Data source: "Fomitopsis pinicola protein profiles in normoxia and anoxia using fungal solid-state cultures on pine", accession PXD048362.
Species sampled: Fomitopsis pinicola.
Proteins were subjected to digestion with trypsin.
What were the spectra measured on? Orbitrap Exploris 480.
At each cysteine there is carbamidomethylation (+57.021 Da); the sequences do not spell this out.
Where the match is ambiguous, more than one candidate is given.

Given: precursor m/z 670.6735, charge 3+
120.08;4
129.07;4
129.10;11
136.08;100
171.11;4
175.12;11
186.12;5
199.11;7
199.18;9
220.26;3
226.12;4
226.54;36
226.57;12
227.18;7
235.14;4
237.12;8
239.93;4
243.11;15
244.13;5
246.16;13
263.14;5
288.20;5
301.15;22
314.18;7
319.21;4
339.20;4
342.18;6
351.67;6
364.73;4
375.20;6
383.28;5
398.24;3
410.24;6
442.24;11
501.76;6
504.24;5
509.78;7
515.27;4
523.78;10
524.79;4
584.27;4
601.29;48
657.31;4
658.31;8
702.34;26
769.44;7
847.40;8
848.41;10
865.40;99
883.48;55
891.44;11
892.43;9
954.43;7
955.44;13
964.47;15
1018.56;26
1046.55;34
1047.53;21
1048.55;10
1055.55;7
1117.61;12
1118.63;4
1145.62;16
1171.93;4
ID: LLRPTMGNYVYTPEEAR (prob. 99%)
PTMs: none
Elemental formula: C89H140N24O27S
Theoretical neutral mass: 2009.0040 Da
Mass error: -2.7 ppm
Matched intensity: 65%
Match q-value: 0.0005
From protein: Probable quinone oxidoreductase (FOMPIDRAFT_120340, S8DXX7)
Position in protein: 276-292
Measured neutral mass: 2008.999 Da
Fragment annotation:
120.08;4 "unknown"
129.07;4 "unknown"
129.10;11 "unknown"
136.08;100 "imm. Y"
171.11;4 "internal PT-CO"
175.12;11 "y1+"
186.12;5 "unknown"
199.11;7 "internal PT"
199.18;9 "a2+"
220.26;3 "unknown"
226.12;4 "unknown"
226.54;36 "unknown"
226.57;12 "unknown"
227.18;7 "b2+"
235.14;4 "internal YV-CO"
237.12;8 "unknown"
239.93;4 "unknown"
243.11;15 "unknown"
244.13;5 "unknown"
246.16;13 "y2+"
263.14;5 "internal YV"
288.20;5 "unknown"
301.15;22 "y5++"
314.18;7 "unknown"
319.21;4 "unknown"
339.20;4 "unknown"
342.18;6 "unknown"
351.67;6 "y6++"
364.73;4 "unknown"
375.20;6 "y3+"
383.28;5 "b3+"
398.24;3 "unknown"
410.24;6 "unknown"
442.24;11 "b8++"
501.76;6 "unknown"
504.24;5 "y4+"
509.78;7 "unknown"
515.27;4 "unknown"
523.78;10 "b9++"
524.79;4 "unknown"
584.27;4 "y5-NH3+"
601.29;48 "y5+"
657.31;4 "unknown"
658.31;8 "unknown"
702.34;26 "y6+"
769.44;7 "b7+"
847.40;8 "y7-H2O+"
848.41;10 "unknown"
865.40;99 "y7+"
883.48;55 "b8+"
891.44;11 "unknown"
892.43;9 "y15++"
954.43;7 "unknown"
955.44;13 "unknown"
964.47;15 "y8+"
1018.56;26 "unknown"
1046.55;34 "b9+"
1047.53;21 "unknown"
1048.55;10 "unknown"
1055.55;7 "unknown"
1117.61;12 "a10+"
1118.63;4 "unknown"
1145.62;16 "b10+"
1171.93;4 "unknown"